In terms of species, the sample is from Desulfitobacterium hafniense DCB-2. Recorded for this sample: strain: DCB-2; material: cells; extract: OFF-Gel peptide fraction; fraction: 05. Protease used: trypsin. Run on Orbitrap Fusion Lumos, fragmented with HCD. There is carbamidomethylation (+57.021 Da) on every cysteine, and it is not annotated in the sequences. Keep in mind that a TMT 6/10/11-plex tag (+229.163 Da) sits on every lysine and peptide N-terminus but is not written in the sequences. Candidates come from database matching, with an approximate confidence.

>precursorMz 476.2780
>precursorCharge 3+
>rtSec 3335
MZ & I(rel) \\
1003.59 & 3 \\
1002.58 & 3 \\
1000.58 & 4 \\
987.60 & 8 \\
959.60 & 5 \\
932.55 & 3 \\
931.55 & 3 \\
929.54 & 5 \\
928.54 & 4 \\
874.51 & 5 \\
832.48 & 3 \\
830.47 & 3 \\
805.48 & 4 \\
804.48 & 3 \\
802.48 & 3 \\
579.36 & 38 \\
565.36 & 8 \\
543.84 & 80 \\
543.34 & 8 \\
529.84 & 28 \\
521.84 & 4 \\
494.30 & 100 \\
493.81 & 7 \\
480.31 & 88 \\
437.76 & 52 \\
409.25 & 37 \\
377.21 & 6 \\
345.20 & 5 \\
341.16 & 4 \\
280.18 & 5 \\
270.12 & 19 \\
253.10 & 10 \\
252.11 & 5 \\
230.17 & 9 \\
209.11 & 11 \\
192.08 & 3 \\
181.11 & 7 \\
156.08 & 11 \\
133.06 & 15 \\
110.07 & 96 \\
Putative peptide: DKDGIVAHN
Certainty: secure, 99%
Competing matches: none
Mods: only the fixed ones
Calculated monoisotopic mass: 1425.7982 Da
Error: +9.8 ppm
Matched intensity: 71%
Bonds covered: 7 of 8
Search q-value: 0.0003
Organism: Desulfitobacterium hafniense
Observed mass: 1425.812 Da
Residues the ladder does not order: K2-D3
Fragment assignments:
m/z 494.30: b5++
m/z 110.07: H immonium
m/z 543.84: b6++
m/z 437.76: b4++
m/z 579.36: b7++
m/z 409.25: b3++
m/z 270.12: y2
m/z 133.06: y1
m/z 209.11: int. AH
m/z 253.10: y2-NH3
m/z 230.17: cleaved tag
m/z 987.60: b5
m/z 181.11: int. AH-CO
m/z 252.11: y2-H2O
m/z 345.20: b1
m/z 874.51: b4
m/z 959.60: a5
m/z 341.16: y3